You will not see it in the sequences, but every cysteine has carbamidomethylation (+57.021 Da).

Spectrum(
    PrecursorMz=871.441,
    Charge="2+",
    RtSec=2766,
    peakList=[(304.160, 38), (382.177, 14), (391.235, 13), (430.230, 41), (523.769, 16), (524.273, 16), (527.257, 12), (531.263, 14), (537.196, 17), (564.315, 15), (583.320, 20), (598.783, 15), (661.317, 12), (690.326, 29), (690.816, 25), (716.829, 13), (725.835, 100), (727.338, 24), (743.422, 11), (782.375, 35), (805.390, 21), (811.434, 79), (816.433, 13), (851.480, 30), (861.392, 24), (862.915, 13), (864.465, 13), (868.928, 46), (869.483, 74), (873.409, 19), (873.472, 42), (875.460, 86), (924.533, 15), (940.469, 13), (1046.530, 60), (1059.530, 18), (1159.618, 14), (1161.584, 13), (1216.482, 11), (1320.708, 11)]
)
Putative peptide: RIPTDIDLPAIDCDK, 0.90
Mods: only the fixed ones | Calculated monoisotopic mass: 1740.8716 Da | Share of listed intensity explained: 14% | Bond coverage: 5 of 14 | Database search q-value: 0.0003 | Neutral mass: 1740.867 Da
Interpreted peaks:
mz,ion
537.20,y_4
583.32,b_5
811.43,b_7
924.53,b_8
1320.71,b_12
862.92,precursor-NH3++

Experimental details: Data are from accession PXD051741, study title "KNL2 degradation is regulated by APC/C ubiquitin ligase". Species of origin: Arabidopsis thaliana. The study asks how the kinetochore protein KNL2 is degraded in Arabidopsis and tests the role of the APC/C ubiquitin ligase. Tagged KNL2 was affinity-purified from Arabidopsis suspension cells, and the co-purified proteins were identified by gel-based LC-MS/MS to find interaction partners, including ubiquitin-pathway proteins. Sample details: extract: IgG bead affinity purification, in-gel tryptic digest. Cleavage enzyme: trypsin. Recorded on maXis.